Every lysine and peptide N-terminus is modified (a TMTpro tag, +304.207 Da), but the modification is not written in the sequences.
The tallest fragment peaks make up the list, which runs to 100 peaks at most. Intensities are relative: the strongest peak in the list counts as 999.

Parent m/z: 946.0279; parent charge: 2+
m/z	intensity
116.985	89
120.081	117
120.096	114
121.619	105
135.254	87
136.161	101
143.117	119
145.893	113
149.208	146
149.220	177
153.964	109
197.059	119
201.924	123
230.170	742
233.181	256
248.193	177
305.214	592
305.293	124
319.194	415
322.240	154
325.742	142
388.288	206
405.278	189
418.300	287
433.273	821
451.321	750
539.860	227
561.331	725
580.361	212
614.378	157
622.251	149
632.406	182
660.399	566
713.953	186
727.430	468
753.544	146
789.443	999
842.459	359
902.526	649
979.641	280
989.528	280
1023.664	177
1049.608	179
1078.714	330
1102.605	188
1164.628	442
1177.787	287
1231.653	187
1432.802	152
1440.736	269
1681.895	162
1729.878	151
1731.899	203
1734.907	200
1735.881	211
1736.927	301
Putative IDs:
* QQVELFDFEK (secure, 99%)
Monoisotopic mass: 1890.0384 Da
Precursor error: +1.5 ppm
Explained intensity: 52%
Bonds covered: 9 of 9
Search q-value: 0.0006
Taxon: Mus musculus
Observed mass: 1890.041 Da
Stretches of unproven order: none
Ion assignments: 789.443 = b4, 433.273 = b1, 451.321 = y1, 561.331 = b2, 902.526 = b5, 305.214 = whole tag, 660.399 = b3, 727.430 = y3, 1164.628 = b7, 842.459 = y4, 989.528 = y5, 1440.736 = b9, 580.361 = y2, 405.278 = a1, 1102.605 = y6, 1231.653 = y7, 632.406 = a3, 120.081 = immonium F

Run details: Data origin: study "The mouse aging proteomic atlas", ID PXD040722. The origin of the sample is Mus musculus. Sample details: strain: C57BL/6J; genotype: wild type; mixed in run: ages 6, 15, 24 and 30 months. Proteins were proteolysed with trypsin. Instrument for these spectra: Orbitrap Fusion Lumos.